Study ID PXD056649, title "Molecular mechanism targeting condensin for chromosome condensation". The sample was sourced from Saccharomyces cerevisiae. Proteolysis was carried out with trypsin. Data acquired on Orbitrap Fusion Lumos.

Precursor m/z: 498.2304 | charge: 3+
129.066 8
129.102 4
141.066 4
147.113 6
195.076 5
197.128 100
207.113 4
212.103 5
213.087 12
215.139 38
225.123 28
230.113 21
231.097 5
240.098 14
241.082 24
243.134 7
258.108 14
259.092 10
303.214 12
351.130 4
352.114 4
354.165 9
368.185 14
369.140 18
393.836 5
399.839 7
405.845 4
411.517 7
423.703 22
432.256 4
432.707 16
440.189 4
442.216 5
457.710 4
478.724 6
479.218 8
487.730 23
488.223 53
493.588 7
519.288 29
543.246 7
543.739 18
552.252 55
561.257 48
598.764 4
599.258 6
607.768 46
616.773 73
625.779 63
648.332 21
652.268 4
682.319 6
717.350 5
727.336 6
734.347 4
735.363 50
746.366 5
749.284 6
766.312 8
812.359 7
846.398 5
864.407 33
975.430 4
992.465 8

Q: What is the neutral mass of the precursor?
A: Take the m/z, subtract 1.00728, multiply what remains by 3, and you get 1491.669 Da.

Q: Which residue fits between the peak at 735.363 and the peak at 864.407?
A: The separation is 129.044, consistent with glutamate (E) at residue mass 129.043.

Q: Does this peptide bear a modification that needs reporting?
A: No.

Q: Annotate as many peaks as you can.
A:
| m/z | ion |
|---|---|
| 147.113 | y1 |
| 303.214 | y2 |
| 432.256 | y3 |
| 519.288 | y4 |
| 648.332 | y5 |
| 735.363 | y6 |
| 368.185 | y6²⁺ |
| 864.407 | y7 |
| 432.707 | y7²⁺ |
| 992.465 | y8 |
| 561.257 | y9²⁺ |
| 625.779 | y10²⁺ |
| 682.319 | y11²⁺ |
| 243.134 | b2 |
| 129.102 | y1-H2O |
| 717.350 | y6-H2O |
| 846.398 | y7-H2O |
| 423.703 | y7-H2O²⁺ |
| 975.430 | y8-NH3 |
| 487.730 | y8-H2O²⁺ |
| 488.223 | y8-NH3²⁺ |
| 552.252 | y9-H2O²⁺ |
| 616.773 | y10-H2O²⁺ |
| 225.123 | b2-H2O |
| 354.165 | b3-H2O |
| 215.139 | a2 |
| 230.113 | internal EQ-CO |
| 231.097 | internal EE-CO |
| 240.098 | internal EQ-H2O |
| 241.082 | internal EE-H2O |
| 258.108 | internal EQ |
| 259.092 | internal EE |

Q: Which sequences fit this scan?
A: ELEEQESESERK
Reliability: almost certain, 99%